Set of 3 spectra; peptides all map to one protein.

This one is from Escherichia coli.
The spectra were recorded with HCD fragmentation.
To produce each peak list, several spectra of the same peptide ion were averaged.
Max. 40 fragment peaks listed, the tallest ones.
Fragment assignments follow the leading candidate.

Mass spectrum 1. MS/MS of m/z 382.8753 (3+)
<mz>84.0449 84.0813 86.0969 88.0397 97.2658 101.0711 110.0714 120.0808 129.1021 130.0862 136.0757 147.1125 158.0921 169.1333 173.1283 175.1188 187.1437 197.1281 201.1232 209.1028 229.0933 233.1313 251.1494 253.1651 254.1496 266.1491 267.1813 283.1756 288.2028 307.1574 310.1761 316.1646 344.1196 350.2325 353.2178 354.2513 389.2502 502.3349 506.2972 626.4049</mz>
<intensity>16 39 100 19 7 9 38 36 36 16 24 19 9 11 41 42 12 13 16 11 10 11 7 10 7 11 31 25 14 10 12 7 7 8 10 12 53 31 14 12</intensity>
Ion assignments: y1 (175.1188); y2 (288.2028); y3 (389.2502); y4 (502.3349); y8^3 (316.1646); b2 (201.1232); y1-NH3 (158.0921); a2 (173.1283); NND internal (344.1196); immonium L/I (86.0969); immonium D (88.0397)
Candidates, best first:
* TVNNDTLTIR - 99%

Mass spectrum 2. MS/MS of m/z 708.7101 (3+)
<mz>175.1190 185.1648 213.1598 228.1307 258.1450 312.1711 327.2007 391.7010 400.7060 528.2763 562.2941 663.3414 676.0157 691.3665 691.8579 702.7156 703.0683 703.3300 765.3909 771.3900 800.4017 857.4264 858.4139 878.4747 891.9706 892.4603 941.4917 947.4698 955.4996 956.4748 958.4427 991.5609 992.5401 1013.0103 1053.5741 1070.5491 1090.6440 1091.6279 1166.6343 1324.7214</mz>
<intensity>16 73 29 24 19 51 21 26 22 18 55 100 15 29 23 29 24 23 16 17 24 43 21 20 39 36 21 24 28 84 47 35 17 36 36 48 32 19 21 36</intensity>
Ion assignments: y1 (175.1190); y5 (562.2941); y6 (663.3414); y7 (800.4017); y7^2 (400.7060); y8 (857.4264); y9 (958.4427); y17^2 (891.9706); y18^2 (956.4748); y19^2 (1013.0103); b2 (213.1598); b10 (1053.5741); b11 (1166.6343); b13 (1324.7214); y7-H2O^2 (391.7010); y13-NH3^2 (691.3665); y18-H2O^2 (947.4698); a2 (185.1648); parent-H2O^3 (702.7156); y13-NH3^2 13C (691.8579); y17^2 13C (892.4603)
Candidates, best first:
* VLENGGRLDVLTGHTATNTR - 99%

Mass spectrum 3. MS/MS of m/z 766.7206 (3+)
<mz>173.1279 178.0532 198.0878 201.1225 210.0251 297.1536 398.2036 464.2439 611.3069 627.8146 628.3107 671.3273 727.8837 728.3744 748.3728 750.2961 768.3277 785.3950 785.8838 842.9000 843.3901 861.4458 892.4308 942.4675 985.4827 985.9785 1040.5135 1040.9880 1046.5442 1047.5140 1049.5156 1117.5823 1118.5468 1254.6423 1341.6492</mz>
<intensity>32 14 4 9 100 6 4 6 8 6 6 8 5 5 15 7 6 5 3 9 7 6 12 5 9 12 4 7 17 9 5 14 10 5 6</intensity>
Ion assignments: y4 (464.2439); y5 (611.3069); y6 (748.3728); y7 (861.4458); y9 (1046.5442); y10 (1117.5823); y11 (1254.6423); y11^2 (627.8146); y12 (1341.6492); y12^2 (671.3273); y13^2 (727.8837); y14^2 (785.3950); y15^2 (842.9000); y16^2 (892.4308); y18^2 (985.4827); y19^2 (1049.5156); b2 (201.1225); y5-H2O^2 (297.1536); y19-H2O^2 (1040.5135); y19-NH3^2 (1040.9880); b4-H2O (398.2036); a2 (173.1279); y11^2 13C (628.3107); y13^2 13C (728.3744); y14^2 13C (785.8838); y15^2 13C (843.3901); y18^2 13C (985.9785)
Candidates, best first:
* TVQSVVDDLSHAGQIHFTSTR - 99%

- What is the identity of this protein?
  Antigen 43 (flu, P39180).

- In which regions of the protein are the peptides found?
  VLENGGRLDVLTGHTATNTR (342-361), TVNNDTLTIR (466-475), TVQSVVDDLSHAGQIHFTSTR (570-590).

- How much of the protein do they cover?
  Residues covered: 51; residues in the protein: 1039; coverage: 5%.